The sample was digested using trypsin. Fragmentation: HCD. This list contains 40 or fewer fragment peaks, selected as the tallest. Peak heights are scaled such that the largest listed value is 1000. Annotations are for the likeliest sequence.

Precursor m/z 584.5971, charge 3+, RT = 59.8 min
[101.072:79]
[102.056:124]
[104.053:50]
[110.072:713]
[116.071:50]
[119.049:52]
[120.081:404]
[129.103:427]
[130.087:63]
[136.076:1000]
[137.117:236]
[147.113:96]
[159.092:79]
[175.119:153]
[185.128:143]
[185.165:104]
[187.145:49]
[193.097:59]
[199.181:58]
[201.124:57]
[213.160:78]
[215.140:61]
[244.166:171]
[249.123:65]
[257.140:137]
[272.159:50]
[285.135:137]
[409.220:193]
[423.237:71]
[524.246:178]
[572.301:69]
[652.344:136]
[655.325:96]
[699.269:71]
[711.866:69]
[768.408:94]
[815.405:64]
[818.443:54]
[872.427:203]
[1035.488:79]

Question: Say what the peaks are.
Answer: 175.119 y1 +R, 409.220 y3 +FS, 524.246 y4 +D, 652.344 y5 +K, 815.405 y6 +Y, 872.427 y7 +G, 1035.488 y8 +Y, 285.135 b2 +HF, 699.269 b6-H2O, 257.140 a2, 102.056 imm E, 110.072 imm H, 120.081 imm F, 136.076 imm Y

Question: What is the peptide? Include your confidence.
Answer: HFEDTSYGYKDFSR
Confidence: very high